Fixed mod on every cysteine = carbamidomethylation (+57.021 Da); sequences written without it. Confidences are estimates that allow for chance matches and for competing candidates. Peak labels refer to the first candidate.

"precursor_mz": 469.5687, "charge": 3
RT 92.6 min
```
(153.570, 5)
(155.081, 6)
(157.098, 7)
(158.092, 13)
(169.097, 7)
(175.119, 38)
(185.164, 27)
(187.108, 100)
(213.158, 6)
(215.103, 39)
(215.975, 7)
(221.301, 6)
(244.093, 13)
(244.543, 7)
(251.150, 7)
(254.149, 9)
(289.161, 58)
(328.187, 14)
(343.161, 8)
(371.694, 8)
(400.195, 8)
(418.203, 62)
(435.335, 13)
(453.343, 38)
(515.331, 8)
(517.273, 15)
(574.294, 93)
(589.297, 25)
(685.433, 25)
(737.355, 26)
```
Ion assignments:
ion	m/z
y1 +R	175.119
y3 +GG	289.161
y4 +E	418.203
y5 +V	517.273
y6 +G	574.294
y7 +Y	737.355
b2 +DV	215.103
b3 +L	328.187
y1-17	158.092
y4-18	400.195
a2	187.108
internal GV	157.098
internal VL-28	185.164
internal VL	213.158
internal NE	244.093
internal VNE	343.161
Peptide: DVLVNEYGVEGGR
Conf.: confident, 99%
Other possibilities: n/a
Modified residues: none | Explained intensity: 75% | Backbone bonds with an ion: 8 of 12 | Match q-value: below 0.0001 | Protein match: Outer membrane porin F (oprF, P13794) | Location: 302-314 | Protein's organism: Pseudomonas aeruginosa | Observed mass: 1405.684 Da

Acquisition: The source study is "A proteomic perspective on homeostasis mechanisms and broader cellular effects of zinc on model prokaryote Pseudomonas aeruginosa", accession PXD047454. The biological source of the sample is Pseudomonas aeruginosa PAO1. Sample details: material: cells; medium: M9 minimal medium; time: 16 h (mid-log phase). enzyme=trypsin. MS instrument: Q Exactive.